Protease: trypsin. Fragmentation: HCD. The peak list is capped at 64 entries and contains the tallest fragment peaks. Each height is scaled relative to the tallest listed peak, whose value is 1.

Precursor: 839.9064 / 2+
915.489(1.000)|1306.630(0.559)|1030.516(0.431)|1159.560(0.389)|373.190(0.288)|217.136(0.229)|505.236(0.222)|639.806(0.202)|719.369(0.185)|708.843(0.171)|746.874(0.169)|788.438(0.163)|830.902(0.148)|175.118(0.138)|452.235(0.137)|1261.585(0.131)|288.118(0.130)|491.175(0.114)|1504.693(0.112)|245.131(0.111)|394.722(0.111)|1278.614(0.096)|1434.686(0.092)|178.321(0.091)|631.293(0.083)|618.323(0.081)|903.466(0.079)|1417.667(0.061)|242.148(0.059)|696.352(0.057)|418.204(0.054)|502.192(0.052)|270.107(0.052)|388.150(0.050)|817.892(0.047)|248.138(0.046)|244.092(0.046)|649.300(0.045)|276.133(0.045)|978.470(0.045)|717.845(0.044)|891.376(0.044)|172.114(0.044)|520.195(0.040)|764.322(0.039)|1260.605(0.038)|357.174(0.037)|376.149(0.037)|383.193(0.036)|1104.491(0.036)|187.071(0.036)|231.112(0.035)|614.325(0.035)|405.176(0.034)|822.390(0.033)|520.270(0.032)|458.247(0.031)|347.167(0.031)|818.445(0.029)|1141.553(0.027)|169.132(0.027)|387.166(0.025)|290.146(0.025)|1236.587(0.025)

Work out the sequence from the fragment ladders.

The precursor appears at m/z 839.9064 with charge 2+; its neutral mass is 1677.798 Da.

y series read C-terminus first; origin at water plus a proton (19.018):
y1 175.118: +156.100 = R
y2 290.146: +115.028 = D
y3 347.167: +57.021 = G
y4 418.204: +71.037 = A
y5 505.236: +87.032 = S
y6 618.323: +113.087 = L/I
y7 719.369: +101.046 = T
y8 818.445: +99.076 = V
y9 915.489: +97.044 = P
y10 1030.516: +115.027 = D
y11 1159.560: +129.044 = E
y12 1306.630: +147.070 = F
y13 1434.686: +128.056 = Q
Remaining mass between the last y ion and MH+: 244.12 = a mass that would fit F + P, or L/I + M

In the b series, reading runs from the N-terminus and begins at a proton (1.007):
b2 245.131: +244.124 = a mass that would fit F + P, or L/I + M
b3 373.190: +128.059 = Q
b5 649.300: +276.110 = a mass that would fit E + F
b6 764.322: +115.022 = D
b? 1504.693: +740.371 = a gap of unknown composition
From the final b ion to the full peptide (MH+, water subtracted): 156.10 = R

Putting the steps together: [244.124]QFEDPVTLSAGDR. This is not a full sequence. Leu and Ile weigh the same, so both are written L.

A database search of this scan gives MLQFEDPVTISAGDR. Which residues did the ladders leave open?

Gap 244.124 -> ML (244.125)
Total: 1677.803 Da calculated, 1677.798 Da from the precursor.

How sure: 99%
Fragment matches: 175.118 is y1 | 217.136 is a2 | 242.148 is int(LQ) | 244.092 is int(AGD) | 245.131 is b2 | 248.138 is int(QF-CO) | 276.133 is int(QF) | 290.146 is y2 | 347.167 is y3 | 373.190 is b3 | 387.166 is int(QFE-H2O) | 405.176 is int(QFE) | 418.204 is y4 | 458.247 is y9++ | 505.236 is y5 | 618.323 is y6 | 631.293 is b5-H2O | 649.300 is b5 | 708.843 is y13-H2O++ | 717.845 is y13++ | 719.369 is y7 | 764.322 is b6 | 818.445 is y8 | 830.902 is prec-H2O++ | 915.489 is y9 | 1030.516 is y10 | 1141.553 is y11-H2O | 1159.560 is y11 | 1306.630 is y12 | 1417.667 is y13-NH3 | 1434.686 is y13 | 1504.693 is b14